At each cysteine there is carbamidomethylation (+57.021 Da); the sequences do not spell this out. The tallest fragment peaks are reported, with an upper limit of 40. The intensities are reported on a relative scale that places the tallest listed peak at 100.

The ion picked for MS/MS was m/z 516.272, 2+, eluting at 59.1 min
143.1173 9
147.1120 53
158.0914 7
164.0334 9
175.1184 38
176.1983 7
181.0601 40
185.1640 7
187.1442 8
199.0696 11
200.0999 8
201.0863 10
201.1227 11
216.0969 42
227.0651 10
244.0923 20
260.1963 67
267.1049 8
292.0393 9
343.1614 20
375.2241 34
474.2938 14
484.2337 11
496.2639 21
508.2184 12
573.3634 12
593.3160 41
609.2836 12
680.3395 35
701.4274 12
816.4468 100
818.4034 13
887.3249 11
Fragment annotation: y1 +K = 147.1120, y2 +L = 260.1963, y3 +D = 375.2241, y4 +V = 474.2938, y5 +V = 573.3634, y6 +Q = 701.4274, y7 +D = 816.4468, b2 +SQ = 216.0969, b2-NH3 = 199.0696, QD internal = 244.0923, DQV internal = 343.1614
Possible peptides:
1. SQDQVVDLK | high, 99%
Mods: none; Molecular formula: C43H74N12O17; Explained intensity: 53%; Backbone bonds with an ion: 7 of 8; Precursor neutral mass: 1030.529 Da

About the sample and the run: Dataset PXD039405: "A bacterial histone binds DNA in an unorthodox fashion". Sample details: organism: Bdellovibrio bacteriovorus; material: cells; extract: whole cell extract; method: Q Exactive, HCD, 120 min gradient. Digestion: trypsin. Spectra were acquired by HCD fragmentation.